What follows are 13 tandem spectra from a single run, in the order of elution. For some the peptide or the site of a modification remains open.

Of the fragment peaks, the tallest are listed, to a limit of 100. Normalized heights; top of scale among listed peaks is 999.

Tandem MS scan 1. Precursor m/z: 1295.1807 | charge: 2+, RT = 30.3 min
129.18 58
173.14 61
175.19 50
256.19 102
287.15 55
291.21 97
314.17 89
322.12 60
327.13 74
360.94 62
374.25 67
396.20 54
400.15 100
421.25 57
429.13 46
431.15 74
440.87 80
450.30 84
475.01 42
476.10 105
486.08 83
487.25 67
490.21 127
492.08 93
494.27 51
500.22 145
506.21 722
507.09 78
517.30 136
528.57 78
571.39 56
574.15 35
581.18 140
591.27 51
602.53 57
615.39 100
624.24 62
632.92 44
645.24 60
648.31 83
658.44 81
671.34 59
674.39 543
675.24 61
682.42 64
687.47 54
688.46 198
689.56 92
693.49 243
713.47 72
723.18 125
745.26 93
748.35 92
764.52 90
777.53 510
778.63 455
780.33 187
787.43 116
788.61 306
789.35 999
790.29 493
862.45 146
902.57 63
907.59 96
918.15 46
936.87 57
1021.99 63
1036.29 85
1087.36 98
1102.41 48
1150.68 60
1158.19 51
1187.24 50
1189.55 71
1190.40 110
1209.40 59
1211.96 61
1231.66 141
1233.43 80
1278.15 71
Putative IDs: no reliable match

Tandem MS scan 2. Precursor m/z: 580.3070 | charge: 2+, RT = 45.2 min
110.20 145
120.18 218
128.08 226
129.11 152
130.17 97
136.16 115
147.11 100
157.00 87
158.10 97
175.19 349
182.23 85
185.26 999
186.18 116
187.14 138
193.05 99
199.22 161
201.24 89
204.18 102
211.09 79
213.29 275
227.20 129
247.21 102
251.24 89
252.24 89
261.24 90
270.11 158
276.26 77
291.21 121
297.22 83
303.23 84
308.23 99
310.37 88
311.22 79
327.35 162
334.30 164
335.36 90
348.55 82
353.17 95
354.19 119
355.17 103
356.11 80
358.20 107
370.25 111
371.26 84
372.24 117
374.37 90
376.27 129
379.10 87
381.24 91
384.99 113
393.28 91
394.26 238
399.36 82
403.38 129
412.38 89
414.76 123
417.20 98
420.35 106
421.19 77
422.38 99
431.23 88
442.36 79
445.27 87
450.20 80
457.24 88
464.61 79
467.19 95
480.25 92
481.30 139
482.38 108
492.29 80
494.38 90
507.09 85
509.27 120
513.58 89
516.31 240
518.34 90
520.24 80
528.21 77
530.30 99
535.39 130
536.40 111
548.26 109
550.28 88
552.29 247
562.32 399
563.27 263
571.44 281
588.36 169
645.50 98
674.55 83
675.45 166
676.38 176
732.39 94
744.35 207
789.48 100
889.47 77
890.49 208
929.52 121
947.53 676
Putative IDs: unidentified

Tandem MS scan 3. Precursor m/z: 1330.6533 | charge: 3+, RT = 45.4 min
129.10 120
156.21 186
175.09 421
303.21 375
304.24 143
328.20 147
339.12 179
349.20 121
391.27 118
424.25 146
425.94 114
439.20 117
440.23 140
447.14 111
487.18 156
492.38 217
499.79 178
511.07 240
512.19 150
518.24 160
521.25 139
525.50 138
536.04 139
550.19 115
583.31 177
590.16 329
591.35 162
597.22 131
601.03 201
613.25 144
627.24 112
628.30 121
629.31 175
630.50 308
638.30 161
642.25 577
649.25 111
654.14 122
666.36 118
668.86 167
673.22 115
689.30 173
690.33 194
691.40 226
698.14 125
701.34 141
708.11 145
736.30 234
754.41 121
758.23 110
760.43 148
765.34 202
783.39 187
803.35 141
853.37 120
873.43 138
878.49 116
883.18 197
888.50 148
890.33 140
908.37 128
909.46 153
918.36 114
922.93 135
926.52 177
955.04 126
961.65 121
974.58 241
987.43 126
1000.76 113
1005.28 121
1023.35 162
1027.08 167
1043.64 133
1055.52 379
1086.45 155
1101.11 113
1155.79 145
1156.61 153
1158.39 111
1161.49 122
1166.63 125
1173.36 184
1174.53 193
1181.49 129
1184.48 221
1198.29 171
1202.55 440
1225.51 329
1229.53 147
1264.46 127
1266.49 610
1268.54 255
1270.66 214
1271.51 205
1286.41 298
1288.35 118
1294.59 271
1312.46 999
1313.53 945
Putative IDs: unassigned

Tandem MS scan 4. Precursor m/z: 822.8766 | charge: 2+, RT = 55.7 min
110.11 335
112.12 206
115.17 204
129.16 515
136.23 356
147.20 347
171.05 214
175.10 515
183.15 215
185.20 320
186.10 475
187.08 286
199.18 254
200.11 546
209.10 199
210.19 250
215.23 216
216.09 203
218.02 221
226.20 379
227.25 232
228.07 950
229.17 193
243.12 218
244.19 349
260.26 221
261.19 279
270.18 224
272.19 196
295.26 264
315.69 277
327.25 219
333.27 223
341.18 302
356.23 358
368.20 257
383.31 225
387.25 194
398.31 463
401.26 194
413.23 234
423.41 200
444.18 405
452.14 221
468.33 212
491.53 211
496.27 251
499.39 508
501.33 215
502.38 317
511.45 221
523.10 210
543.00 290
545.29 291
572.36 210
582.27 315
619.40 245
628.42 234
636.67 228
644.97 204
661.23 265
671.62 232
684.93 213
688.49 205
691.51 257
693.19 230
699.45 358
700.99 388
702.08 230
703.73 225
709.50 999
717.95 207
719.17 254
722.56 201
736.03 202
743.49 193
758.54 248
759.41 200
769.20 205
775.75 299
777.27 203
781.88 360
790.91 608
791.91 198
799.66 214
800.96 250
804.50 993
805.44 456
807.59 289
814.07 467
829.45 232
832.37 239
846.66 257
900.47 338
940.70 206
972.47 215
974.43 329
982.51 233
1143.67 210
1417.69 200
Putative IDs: no confident match

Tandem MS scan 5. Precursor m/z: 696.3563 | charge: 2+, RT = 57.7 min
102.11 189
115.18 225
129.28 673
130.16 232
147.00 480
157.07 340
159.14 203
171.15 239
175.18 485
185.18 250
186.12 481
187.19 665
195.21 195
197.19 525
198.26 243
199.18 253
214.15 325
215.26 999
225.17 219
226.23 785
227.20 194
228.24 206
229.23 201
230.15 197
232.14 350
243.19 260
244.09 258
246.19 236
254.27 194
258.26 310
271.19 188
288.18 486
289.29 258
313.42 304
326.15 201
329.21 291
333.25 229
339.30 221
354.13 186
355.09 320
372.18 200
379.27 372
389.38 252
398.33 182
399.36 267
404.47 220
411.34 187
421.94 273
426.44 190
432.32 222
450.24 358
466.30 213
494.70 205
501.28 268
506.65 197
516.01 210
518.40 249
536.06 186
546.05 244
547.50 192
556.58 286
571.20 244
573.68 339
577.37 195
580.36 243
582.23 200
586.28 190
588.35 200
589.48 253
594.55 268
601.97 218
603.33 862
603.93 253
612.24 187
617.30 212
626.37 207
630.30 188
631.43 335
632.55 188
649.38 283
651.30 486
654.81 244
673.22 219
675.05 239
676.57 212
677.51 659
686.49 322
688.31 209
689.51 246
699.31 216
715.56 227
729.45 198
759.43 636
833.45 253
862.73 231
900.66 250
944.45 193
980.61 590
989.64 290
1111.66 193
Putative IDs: none found

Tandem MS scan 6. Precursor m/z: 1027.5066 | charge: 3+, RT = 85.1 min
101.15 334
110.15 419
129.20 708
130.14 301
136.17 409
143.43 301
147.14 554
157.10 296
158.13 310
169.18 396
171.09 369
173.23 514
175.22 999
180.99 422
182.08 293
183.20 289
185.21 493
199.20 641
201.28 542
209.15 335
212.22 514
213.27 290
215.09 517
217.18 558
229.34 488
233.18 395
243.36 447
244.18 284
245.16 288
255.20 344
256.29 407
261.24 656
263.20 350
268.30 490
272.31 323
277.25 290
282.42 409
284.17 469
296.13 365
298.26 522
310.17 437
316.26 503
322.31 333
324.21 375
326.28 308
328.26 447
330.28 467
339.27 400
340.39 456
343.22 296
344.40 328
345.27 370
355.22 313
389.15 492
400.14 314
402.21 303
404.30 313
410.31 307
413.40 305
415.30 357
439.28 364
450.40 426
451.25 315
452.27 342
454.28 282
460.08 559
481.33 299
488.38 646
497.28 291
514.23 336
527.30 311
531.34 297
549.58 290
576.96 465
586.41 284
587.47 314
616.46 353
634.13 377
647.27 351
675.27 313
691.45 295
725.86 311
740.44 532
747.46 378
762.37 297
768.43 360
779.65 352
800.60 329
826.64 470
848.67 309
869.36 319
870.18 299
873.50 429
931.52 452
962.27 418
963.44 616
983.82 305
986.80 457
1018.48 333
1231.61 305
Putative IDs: no reliable match

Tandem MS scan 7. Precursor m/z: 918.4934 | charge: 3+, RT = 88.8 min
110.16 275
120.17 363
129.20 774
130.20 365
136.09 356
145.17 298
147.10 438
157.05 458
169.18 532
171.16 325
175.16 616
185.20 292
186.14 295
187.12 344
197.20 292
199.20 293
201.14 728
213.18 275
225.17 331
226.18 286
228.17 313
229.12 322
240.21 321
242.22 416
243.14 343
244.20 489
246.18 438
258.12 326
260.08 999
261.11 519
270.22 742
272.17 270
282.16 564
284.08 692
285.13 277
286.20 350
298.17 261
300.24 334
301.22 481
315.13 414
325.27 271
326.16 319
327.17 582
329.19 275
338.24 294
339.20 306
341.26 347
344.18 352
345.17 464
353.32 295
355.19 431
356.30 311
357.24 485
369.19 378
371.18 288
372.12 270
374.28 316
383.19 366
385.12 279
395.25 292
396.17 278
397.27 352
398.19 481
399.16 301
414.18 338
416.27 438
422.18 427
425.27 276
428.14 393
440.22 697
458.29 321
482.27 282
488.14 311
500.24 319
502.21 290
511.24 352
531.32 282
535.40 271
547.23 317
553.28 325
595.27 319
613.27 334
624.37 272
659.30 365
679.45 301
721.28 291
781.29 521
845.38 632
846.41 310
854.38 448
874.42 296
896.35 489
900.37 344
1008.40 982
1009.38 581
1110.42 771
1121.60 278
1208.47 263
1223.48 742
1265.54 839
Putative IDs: {"KILVIGPSWVGDMMMSQSLYRTLK": "50%"}
Ions assigned: 260.08 = y2+; 1008.40 = y8+; 1265.54 = b12+; 284.08 = b5++; 327.17 = a3+; 1009.38 = y8+ isotope; 147.10 = y1+; 355.19 = b3+; 136.09 = Imm-Y; 547.23 = b10++; 338.24 = b3-NH3+; 721.28 = b7+; 624.37 = b6+; 535.40 = y13+++; 1208.47 = y10-H2O+

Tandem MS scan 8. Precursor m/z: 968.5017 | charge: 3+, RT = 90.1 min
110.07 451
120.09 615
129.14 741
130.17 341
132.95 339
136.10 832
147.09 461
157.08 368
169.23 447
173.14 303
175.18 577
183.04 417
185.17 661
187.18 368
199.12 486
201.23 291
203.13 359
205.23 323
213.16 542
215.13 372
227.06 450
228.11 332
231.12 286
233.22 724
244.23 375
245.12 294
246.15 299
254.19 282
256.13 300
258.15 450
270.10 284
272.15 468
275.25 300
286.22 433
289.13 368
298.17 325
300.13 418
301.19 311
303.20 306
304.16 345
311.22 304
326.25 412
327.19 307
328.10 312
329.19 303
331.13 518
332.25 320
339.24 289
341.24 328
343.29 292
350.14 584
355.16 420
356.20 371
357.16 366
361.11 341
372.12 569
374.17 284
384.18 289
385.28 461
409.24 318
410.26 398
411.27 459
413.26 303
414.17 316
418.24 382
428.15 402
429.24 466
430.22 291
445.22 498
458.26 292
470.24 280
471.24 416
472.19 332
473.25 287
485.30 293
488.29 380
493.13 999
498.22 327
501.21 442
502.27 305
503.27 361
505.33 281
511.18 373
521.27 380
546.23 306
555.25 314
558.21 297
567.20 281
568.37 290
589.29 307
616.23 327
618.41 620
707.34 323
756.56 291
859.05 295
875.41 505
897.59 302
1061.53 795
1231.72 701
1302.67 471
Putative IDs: no confident match

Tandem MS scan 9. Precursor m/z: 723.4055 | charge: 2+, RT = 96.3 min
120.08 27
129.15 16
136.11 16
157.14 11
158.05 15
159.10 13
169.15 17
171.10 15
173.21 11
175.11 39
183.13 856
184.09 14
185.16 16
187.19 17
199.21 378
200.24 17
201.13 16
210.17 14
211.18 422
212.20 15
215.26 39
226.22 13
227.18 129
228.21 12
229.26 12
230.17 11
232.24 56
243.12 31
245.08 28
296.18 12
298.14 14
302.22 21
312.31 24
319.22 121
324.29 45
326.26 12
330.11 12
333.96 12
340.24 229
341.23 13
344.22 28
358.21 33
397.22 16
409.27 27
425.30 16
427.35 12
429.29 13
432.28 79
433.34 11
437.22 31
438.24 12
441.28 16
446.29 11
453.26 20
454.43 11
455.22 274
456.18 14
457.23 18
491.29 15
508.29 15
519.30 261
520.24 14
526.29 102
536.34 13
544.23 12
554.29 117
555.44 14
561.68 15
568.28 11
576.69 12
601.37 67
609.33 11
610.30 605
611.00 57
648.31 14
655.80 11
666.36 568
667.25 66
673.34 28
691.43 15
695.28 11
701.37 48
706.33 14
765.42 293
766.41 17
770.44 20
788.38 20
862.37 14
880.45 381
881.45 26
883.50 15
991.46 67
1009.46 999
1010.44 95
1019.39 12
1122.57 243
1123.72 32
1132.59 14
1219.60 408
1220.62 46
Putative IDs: none found

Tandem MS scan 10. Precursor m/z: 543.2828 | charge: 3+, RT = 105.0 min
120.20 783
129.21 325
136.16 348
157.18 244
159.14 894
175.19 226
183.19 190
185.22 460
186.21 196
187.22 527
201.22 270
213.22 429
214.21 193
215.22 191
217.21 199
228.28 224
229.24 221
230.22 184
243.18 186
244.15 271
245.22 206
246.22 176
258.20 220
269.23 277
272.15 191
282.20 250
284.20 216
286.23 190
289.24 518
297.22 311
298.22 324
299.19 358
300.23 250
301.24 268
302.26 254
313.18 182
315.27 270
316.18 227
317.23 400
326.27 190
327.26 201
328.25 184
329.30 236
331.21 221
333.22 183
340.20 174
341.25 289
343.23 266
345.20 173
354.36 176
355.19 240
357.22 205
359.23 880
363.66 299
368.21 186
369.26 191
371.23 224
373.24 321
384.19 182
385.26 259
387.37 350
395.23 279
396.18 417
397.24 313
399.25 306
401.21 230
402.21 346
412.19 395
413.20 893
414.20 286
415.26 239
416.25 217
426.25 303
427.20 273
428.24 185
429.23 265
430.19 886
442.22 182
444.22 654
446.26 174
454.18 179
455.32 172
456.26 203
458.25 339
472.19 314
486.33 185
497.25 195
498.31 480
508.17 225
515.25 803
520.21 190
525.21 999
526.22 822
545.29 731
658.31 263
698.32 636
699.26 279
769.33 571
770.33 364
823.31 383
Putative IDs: unknown

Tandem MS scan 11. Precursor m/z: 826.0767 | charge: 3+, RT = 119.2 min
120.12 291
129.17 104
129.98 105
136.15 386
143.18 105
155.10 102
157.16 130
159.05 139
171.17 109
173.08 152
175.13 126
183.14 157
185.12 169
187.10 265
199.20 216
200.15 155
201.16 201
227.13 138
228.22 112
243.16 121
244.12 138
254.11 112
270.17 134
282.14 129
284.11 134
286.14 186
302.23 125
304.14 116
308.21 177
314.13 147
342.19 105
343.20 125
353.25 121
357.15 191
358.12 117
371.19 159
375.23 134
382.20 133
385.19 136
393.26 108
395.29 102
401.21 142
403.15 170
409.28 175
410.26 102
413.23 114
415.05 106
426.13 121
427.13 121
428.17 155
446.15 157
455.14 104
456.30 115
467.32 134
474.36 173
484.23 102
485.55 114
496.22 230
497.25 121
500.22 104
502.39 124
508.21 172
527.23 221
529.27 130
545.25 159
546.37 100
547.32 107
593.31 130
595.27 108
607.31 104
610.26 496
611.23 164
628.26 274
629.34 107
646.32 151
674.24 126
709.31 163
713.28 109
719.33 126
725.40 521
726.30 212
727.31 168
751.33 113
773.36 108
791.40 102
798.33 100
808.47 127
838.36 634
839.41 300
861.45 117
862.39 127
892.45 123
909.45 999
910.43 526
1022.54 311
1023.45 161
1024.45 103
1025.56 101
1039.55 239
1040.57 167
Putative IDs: unassigned

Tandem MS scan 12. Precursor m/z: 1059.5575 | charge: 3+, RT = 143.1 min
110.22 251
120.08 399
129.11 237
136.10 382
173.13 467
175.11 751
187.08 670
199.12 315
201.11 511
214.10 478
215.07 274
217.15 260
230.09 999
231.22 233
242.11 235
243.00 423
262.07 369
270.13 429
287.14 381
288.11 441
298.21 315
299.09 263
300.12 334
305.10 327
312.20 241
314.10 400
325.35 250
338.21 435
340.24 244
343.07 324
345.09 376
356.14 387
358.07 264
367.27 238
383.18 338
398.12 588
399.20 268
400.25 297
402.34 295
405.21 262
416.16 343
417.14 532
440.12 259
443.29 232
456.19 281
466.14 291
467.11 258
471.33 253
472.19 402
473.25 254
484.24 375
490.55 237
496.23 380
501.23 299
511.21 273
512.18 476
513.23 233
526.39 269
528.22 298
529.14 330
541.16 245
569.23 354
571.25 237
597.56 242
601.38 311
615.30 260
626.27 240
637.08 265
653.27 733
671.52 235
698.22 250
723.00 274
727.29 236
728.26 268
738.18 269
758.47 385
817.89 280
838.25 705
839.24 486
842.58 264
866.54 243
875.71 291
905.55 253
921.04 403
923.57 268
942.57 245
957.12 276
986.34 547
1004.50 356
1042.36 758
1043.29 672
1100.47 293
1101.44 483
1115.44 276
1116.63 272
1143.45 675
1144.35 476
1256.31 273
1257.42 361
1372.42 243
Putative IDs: not identified

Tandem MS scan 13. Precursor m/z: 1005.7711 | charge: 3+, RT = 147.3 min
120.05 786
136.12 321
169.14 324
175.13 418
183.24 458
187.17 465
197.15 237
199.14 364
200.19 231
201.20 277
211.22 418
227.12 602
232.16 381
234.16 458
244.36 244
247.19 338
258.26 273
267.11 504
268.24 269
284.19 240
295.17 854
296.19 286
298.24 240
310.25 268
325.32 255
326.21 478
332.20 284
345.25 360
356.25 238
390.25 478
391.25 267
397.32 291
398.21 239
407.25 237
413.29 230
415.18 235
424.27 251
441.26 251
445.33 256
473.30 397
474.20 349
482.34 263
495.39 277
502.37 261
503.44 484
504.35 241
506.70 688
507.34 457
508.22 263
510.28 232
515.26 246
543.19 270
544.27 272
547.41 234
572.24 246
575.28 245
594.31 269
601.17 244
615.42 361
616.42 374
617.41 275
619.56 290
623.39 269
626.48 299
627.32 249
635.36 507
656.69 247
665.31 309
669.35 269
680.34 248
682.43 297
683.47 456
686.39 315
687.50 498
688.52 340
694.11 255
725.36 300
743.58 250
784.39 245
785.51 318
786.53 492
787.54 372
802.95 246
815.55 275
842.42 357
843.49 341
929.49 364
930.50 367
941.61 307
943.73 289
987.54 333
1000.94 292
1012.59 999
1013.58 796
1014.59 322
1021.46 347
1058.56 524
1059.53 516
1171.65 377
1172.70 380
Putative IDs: no reliable match

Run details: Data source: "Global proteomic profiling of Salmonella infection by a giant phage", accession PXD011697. The biological material was derived from Salmonella phage SPN3US. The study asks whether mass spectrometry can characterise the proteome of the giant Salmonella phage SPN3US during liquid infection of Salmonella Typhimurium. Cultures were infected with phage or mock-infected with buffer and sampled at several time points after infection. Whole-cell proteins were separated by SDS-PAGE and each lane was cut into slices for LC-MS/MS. Cells pelleted, boiled in SDS buffer, separated on 12% SDS-PAGE, each lane cut into six slices, reduced (TCEP), alkylated (iodoacetamide), trypsin digested in gel; HPLC-ESI-MS/MS on Orbitrap Fusion Lumos. Proteolytic enzyme: trypsin. Data were collected on Orbitrap Fusion Lumos. The fragment scans are low resolution (about ±0.5 m/z).